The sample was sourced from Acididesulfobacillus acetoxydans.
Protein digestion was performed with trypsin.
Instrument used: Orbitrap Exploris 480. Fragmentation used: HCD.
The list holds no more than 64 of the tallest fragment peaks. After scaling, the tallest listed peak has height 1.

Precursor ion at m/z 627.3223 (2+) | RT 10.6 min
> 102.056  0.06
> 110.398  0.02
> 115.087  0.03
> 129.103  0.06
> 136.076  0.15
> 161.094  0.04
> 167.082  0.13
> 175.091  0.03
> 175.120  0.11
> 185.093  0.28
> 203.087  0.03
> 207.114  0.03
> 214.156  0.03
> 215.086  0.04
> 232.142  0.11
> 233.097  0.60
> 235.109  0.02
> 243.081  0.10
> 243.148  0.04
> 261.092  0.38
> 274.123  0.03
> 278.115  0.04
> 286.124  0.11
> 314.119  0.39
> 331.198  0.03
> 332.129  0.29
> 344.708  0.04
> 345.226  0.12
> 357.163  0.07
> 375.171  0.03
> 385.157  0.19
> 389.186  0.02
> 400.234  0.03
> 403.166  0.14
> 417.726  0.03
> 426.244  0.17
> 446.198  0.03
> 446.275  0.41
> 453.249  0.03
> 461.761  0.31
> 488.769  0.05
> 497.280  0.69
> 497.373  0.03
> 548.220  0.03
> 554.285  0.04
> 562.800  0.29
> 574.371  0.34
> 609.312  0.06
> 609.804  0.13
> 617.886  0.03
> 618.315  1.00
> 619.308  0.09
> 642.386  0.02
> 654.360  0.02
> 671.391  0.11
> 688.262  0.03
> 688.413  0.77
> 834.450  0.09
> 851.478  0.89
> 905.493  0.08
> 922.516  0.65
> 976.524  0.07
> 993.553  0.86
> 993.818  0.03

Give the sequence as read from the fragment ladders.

With a charge of 2+, the precursor at m/z 627.3223 amounts to 1252.630 Da as a neutral molecule.

y ladder as read from the C-terminus, with water plus a proton (19.018) as the base:
y1 175.120: +156.102 = R
y2 232.142: +57.022 = G
y3 345.226: +113.084 = L/I
y4 446.275: +101.049 = T
y5 574.371: +128.096 = K
y6 688.413: +114.042 = N
y7 851.478: +163.065 = Y
y8 922.516: +71.038 = A
y9 993.553: +71.037 = A
Mass difference, last y ion to MH+: 260.08 = a gap consistent with E + M

Beginning at a proton (1.007), read the b ions from the N-terminus:
b2 261.092: +260.085 = a gap consistent with E + M
b3 332.129: +71.037 = A
b4 403.166: +71.037 = A

The steps fix <gap 260.085>AAYNKTLGR, where a mass stands for residues that they leave open. Any L could be I.

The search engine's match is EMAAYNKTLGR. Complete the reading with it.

EM accounts for the 260.085 gap (calc. 260.083).
Calculated mass 1252.623 Da; observed 1252.630 Da.

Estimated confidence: secure
Identified fragments: 175.12 is y1 | 232.14 is y2 | 345.23 is y3 | 446.28 is y4 | 574.37 is y5 | 688.41 is y6 | 344.71 is y6^2 | 851.48 is y7 | 426.24 is y7^2 | 922.52 is y8 | 461.76 is y8^2 | 993.55 is y9 | 497.28 is y9^2 | 562.80 is y10^2 | 261.09 is b2 | 332.13 is b3 | 403.17 is b4 | 671.39 is y6-NH3 | 834.45 is y7-NH3 | 417.73 is y7-NH3^2 | 905.49 is y8-NH3 | 453.25 is y8-NH3^2 | 976.52 is y9-NH3 | 488.77 is y9-NH3^2 | 554.29 is y10-NH3^2 | 243.08 is b2-H2O | 314.12 is b3-H2O | 385.16 is b4-H2O | 548.22 is b5-H2O | 102.06 is a1 | 233.10 is a2 | 375.17 is a4 | 618.32 is precursor-H2O^2 | 175.09 is MA-CO internal | 203.09 is MA internal | 207.11 is AY-CO internal | 235.11 is AY internal | 243.15 is NK internal | 274.12 is MAA internal | 278.12 is YN internal | 136.08 is immonium Y